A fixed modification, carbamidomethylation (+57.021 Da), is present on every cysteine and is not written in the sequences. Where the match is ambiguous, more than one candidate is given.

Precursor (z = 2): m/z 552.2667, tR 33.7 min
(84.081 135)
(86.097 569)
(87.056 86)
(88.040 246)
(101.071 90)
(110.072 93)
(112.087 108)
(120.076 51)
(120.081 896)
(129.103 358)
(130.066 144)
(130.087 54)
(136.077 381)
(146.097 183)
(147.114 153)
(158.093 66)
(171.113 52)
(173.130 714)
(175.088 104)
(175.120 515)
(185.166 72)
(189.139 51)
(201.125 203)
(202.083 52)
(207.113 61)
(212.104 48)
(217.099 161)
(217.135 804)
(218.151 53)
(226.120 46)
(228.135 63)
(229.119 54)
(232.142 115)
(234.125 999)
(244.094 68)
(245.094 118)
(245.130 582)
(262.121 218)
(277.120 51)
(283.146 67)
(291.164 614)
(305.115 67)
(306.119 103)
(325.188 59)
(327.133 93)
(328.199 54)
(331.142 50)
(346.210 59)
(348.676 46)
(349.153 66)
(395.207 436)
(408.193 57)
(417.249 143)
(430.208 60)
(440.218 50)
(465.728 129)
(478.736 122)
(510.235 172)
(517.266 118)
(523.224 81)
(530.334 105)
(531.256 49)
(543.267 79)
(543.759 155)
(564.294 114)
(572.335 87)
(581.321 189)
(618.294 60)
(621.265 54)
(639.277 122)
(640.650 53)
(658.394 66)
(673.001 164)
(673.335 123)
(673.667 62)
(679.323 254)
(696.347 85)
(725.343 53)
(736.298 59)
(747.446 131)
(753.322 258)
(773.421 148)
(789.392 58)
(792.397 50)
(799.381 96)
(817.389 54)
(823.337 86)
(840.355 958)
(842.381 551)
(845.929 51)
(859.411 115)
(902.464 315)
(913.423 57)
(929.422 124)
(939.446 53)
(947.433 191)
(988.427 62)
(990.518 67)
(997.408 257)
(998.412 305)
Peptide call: (+26)-FAYDSYRR (confidence 0.80) / anything else (confidence 0.20)
Observed mass: 1102.519 Da
Explained peaks: y1 (175.120), y4 (581.321), y4²⁺ (291.164), y5 (696.347), y5²⁺ (348.676), y6 (859.411), y6²⁺ (430.208), y7²⁺ (465.728), b2 (245.130), b3 (408.193), b4 (523.224), b7 (929.422), y1-NH3 (158.093), y4-NH3 (564.294), y5-NH3 (679.323), y6-NH3 (842.381), y7-NH3 (913.423), a1 (146.097), a2 (217.135), p-H2O²⁺ (543.267), p-NH3²⁺ (543.759), imm. D (88.040), imm. R-NH3 (112.087), imm. F (120.081), imm. Y (136.077)

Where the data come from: Sample source (organism): Prevotella intermedia ATCC 25611 = DSM 20706. Digestion: trypsin. Spectra from Orbitrap Fusion Lumos.